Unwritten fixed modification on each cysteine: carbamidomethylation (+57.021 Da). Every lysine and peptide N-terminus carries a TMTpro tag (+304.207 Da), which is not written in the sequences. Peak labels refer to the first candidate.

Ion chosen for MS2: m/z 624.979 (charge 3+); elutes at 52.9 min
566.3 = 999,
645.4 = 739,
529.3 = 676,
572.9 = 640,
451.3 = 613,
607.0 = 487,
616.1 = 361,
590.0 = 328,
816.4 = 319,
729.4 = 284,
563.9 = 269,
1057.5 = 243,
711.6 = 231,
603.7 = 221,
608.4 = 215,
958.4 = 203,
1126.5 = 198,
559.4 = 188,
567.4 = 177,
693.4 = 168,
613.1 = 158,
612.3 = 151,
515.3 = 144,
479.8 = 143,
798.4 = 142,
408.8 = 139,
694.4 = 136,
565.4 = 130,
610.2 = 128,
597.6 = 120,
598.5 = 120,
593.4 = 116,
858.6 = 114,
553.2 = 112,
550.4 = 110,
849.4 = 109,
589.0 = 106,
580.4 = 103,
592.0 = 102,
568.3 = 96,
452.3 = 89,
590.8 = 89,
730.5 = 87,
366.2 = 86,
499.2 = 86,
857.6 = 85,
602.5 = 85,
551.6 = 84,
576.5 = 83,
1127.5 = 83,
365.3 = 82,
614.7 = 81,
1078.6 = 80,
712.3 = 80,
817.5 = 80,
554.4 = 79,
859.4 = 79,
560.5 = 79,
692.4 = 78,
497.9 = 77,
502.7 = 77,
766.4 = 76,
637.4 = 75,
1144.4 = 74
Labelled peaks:
- 408.8: y4^2
- 451.3: y1
- 452.3: y1 M+1
- 479.8: b5^2
- 529.3: b6^2
- 553.2: a2
- 563.9: b7-H2O^2
- 566.3: y2
- 567.4: y2 M+1
- 572.9: b7^2
- 645.4: b8-H2O^2
- 729.4: y3
- 730.5: y3 M+1
- 798.4: y4-H2O
- 816.4: y4
- 817.5: y4 M+1
- 958.4: b5
- 1057.5: b6
- 1126.5: b7-H2O
- 1127.5: b7-H2O M+1
- 1144.4: b7
First choice: EM[+15.9949]FDDVSYDK
Estimated confidence: very likely
Alternatives: none
Modified residues: oxidation on M2; Chemical formula: C70[13C]14H127N13[15N]4O28S; Calculated monoisotopic mass: 1871.9108 Da; Cleavages seen: 5 of 9; Taxon: Homo sapiens; Precursor neutral mass: 1871.915 Da

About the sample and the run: Biological source: Homo sapiens. Conditions of this sample: material: retina (macular punch inferior to fovea); mixed in multiplex: post-mortem interval 12 h and 18 h, 7 donors; fraction: high pH fraction 20% acetonitrile. Protease used: trypsin. The mass spectrometer used was Orbitrap Eclipse, with CID as the fragmentation method. Fragment masses are of low resolution, good to about 0.5 m/z.